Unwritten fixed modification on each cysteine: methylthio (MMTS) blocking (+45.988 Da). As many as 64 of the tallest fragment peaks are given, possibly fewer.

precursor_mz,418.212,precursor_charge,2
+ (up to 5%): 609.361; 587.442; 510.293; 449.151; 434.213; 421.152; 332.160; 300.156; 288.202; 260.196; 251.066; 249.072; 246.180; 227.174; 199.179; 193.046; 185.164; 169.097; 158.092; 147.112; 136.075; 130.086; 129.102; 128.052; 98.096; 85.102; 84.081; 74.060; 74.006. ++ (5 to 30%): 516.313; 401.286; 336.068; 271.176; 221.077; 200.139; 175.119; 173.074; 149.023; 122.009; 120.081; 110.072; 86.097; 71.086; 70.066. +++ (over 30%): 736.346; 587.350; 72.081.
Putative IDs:
1) VCADLIR	secure
PTMs: only the fixed ones | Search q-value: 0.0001 | From protein: Small ribosomal subunit protein uS10 (RPS20, P60866) | Location: 35-41 | Protein's organism: Homo sapiens | Measured neutral mass: 834.409 Da | Order not fixed by the main ion series: none
Ions assigned: 72.081 = imm V | 587.350 = y5 | 736.346 = y6 | 221.077 = a2 | 401.286 = y3 | 86.097 = imm L/I | 175.119 = y1 | 516.313 = y4 | 336.068 = internal CAD | 271.176 = y2-NH3 | 249.072 = b2 | 300.156 = internal ADL | 288.202 = y2 | 449.151 = internal CADL | 199.179 = internal LI-CO | 158.092 = y1-NH3 | 227.174 = internal LI

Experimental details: Organism: Homo sapiens. The sample: strain: HEK293T; material: cells (anti-FLAG immunoprecipitate); time: 48 h after transfection; extract: glycine eluate, trypsin digest. Peptides were produced with trypsin as the protease. The fragmentation method was HCD, and the measurements were made on Q Exactive.